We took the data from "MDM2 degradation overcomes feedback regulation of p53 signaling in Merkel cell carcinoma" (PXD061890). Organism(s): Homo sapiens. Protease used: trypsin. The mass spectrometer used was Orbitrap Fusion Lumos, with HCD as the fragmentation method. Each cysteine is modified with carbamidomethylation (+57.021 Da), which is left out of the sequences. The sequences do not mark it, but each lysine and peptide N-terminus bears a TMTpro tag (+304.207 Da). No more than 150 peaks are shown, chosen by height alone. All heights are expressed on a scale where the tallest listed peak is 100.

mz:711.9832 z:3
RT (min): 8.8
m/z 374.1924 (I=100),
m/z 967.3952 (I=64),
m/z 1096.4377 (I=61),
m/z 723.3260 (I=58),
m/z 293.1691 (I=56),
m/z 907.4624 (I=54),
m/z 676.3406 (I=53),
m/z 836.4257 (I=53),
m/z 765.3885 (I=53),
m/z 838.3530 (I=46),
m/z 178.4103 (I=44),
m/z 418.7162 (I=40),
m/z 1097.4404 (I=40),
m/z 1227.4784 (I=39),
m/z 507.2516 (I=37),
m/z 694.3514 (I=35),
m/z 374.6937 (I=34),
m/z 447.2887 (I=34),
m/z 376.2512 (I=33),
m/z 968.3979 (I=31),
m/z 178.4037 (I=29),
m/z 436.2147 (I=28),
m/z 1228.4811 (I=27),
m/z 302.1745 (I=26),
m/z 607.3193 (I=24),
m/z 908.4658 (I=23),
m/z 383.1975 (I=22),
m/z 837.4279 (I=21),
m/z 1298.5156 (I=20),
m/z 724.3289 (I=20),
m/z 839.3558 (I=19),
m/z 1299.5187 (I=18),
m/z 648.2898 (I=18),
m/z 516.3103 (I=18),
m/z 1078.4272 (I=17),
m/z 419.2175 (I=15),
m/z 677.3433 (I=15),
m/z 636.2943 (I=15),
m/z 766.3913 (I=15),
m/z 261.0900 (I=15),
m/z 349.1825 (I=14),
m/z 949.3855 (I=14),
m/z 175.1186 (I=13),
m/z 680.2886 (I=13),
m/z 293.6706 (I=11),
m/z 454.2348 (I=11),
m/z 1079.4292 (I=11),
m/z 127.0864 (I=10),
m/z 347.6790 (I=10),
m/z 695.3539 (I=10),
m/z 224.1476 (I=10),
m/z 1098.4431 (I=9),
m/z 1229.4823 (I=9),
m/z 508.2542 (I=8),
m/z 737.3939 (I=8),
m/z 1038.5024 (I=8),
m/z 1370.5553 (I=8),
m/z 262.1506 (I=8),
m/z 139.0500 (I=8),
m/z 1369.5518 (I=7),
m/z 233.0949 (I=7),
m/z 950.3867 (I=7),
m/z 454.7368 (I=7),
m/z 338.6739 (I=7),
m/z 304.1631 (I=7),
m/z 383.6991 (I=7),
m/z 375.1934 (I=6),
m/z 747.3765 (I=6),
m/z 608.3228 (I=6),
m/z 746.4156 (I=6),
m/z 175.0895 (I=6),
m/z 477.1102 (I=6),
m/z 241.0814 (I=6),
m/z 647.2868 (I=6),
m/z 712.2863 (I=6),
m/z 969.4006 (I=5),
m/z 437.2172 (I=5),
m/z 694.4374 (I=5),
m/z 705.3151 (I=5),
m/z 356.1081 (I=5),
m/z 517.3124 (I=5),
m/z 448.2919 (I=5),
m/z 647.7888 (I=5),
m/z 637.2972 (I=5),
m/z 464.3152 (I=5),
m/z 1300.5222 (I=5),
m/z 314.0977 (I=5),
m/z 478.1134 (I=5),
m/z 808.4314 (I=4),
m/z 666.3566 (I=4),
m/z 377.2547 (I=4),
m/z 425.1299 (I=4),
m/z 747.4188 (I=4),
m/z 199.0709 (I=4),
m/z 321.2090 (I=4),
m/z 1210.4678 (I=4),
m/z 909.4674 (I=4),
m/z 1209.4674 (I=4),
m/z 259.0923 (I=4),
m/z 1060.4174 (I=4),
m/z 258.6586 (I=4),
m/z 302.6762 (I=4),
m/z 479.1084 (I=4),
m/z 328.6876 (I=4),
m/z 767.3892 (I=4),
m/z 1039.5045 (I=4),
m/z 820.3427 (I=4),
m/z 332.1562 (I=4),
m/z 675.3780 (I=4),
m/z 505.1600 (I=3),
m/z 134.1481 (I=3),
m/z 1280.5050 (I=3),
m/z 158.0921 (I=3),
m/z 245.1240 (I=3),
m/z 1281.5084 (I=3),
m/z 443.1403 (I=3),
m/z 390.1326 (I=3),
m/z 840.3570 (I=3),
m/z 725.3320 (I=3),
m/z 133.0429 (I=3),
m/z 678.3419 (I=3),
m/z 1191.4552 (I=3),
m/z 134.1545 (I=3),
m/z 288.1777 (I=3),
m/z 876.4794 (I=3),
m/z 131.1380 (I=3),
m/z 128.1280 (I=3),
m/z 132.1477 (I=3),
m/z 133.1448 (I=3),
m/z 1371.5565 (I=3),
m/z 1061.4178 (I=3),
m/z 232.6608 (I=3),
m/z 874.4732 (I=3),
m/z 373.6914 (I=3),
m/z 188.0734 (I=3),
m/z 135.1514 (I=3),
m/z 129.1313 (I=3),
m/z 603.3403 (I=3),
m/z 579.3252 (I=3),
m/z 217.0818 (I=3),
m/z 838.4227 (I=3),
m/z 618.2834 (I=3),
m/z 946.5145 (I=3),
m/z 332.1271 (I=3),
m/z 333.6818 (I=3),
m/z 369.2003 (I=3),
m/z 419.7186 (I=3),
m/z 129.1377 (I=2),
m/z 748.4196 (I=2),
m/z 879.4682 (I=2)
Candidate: AACSAAAMEEDSEASSSR (very strong, 99%)
Formula: C76[13C]7H137N23[15N]2O36S2; Calculated monoisotopic mass: 2132.9275 Da; Mass error: +0.1 ppm; Backbone bonds with an ion: 17 of 17; From protein: Ubiquitin-protein ligase E3A (UBE3A, Q05086)
Annotated peaks:
128.1280	reporter ion
129.1313	reporter ion
129.1377	reporter ion
131.1380	reporter ion
132.1477	reporter ion
133.0429	C(cam) immonium
133.1448	reporter ion
134.1481	reporter ion
134.1545	reporter ion
135.1514	reporter ion
158.0921	y1-NH3
175.1186	y1
199.0709	int(SE-H2O)
217.0818	int(SE)
233.0949	int(ME-CO)
241.0814	int(EE-H2O)
245.1240	y2-NH3
259.0923	int(EE)
261.0900	int(ME)
262.1506	y2
332.1271	int(AME)
332.1562	y3-NH3
349.1825	y3
376.2512	b1
377.2547	b1 13C
390.1326	int(MEE)
436.2147	y4
437.2172	y4 13C
447.2887	b2
448.2919	b2 13C
505.1600	int(MEED)
507.2516	y5
508.2542	y5 13C
579.3252	a3
607.3193	b3
608.3228	b3 13C
618.2834	y6-H2O
636.2943	y6
637.2972	y6 13C
666.3566	a4
676.3406	b4-H2O
677.3433	b4-H2O 13C
678.3419	b4-H2O 13C2
694.3514	b4
695.3539	b4 13C
705.3151	y7-H2O
723.3260	y7
724.3289	y7 13C
725.3320	y7 13C2
737.3939	a5
747.3765	b5-H2O
765.3885	b5
766.3913	b5 13C
767.3892	b5 13C2
808.4314	a6
820.3427	y8-H2O
836.4257	b6
837.4279	b6 13C
838.3530	y8
839.3558	y8 13C
840.3570	y8 13C2
879.4682	a7
907.4624	b7
908.4658	b7 13C
909.4674	b7 13C2
949.3855	y9-H2O
950.3867	y9-H2O 13C
967.3952	y9
968.3979	y9 13C
969.4006	y9 13C2
1038.5024	b8
1039.5045	b8 13C
1078.4272	y10-H2O
1079.4292	y10-H2O 13C
1096.4377	y10
1097.4404	y10 13C
1098.4431	y10 13C2
1209.4674	y11-H2O
1210.4678	y11-H2O 13C
1227.4784	y11
1228.4811	y11 13C
1229.4823	y11 13C2
1280.5050	y12-H2O
1281.5084	y12-H2O 13C
1298.5156	y12
1299.5187	y12 13C
1300.5222	y12 13C2
1369.5518	y13
1370.5553	y13 13C
1371.5565	y13 13C2